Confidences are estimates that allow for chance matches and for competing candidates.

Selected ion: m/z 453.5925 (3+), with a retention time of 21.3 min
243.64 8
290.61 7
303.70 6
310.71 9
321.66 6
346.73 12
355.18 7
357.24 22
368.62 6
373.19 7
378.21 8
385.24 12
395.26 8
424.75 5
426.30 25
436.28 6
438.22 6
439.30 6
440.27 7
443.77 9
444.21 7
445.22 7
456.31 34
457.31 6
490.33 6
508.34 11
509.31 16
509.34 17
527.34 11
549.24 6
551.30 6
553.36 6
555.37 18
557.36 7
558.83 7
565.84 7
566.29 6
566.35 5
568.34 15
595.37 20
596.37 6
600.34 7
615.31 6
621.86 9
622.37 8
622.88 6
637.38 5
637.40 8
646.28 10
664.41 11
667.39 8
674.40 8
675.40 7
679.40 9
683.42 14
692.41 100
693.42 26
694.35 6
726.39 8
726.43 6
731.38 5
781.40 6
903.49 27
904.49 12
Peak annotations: 346.73 = y6 2+; 357.24 = b3; 378.21 = y3-NH3; 395.26 = y3; 426.30 = b8 2+; 456.31 = b4; 457.31 = b4 M+1; 490.33 = y4-H2O; 508.34 = y4; 553.36 = b5; 565.84 = y10 2+; 595.37 = y5; 596.37 = y5 M+1; 667.39 = b6; 674.40 = y6-H2O; 692.41 = y6; 693.42 = y6 M+1; 903.49 = y8; 904.49 = y8 M+1
Call: VEKVPNPSLKTF
Certainty: near certain
Modified residues: none
Elemental formula: C63H103N15O18
Monoisotopic mass: 1357.7606 Da
Mass error: -3.6 ppm
Bonds covered: 8 of 11
Measured neutral mass: 1357.756 Da
Residues whose order the peaks leave open: V1-E2, K10-F12

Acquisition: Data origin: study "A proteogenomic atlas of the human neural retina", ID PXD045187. Sample: Homo sapiens. Recorded for this sample: material: neural retina; clinical group: healthy (no visual impairment). The digest was prepared with chymotrypsin. MS/MS acquired on timsTOF Pro 2. MS2 resolution: low (0.5 m/z tolerance).